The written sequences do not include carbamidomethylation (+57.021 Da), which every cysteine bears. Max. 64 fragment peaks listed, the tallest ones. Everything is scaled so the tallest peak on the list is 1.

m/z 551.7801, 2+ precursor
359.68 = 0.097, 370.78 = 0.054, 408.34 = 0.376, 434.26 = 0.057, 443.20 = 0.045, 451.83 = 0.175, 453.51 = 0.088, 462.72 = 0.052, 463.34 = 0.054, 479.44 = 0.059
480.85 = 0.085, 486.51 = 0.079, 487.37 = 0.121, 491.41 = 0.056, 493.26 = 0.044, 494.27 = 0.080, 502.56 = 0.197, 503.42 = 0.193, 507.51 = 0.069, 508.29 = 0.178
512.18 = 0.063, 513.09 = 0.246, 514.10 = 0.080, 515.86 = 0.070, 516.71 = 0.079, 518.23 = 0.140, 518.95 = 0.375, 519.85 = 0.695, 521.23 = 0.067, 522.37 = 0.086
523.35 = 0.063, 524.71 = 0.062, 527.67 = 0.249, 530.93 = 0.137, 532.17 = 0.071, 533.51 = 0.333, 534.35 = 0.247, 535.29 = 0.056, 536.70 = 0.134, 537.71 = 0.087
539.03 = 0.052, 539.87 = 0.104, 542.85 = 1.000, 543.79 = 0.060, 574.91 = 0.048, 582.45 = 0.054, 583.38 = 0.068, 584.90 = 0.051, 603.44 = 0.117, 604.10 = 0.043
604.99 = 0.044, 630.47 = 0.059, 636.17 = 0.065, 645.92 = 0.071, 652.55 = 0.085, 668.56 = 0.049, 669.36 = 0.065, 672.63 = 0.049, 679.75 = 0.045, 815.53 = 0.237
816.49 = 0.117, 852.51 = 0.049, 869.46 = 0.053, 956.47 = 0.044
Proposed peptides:
1. [Formyl]-TASPHFTVSK (90%)
Intensity explained: 29% | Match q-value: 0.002 | Protein's organism: Mus musculus | Residues whose order the peaks leave open: T7-V8, S9-K10
Peak assignments: y6^2 at 359.68, y7^2 at 408.34, y4 at 434.26, y8^2 at 451.83, y9^2 at 487.37, b5 at 522.37, precursor-H2O^2 at 542.85, b6 at 669.36, y7 at 815.53, y7 isotope at 816.49, b8 at 869.46

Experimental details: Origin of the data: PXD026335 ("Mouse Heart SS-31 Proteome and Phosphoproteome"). Origin (species): Mus musculus. Hearts ground in liquid nitrogen, lysed in 8 M urea, reduced, alkylated and trypsin-digested, then desalted on tC18. Phosphopeptides enriched by Fe-IMAC; nanoLC C18 90 min gradient on an Orbitrap Velos, top-20 CID data-dependent acquisition. Sample conditions: material: heart; extract: phosphopeptide enrichment (Fe-IMAC); method: LTQ Orbitrap Velos, CID ion trap MS/MS. Protease: trypsin. Precursor fragmentation: CID. Fragment m/z values are accurate only to about 0.5.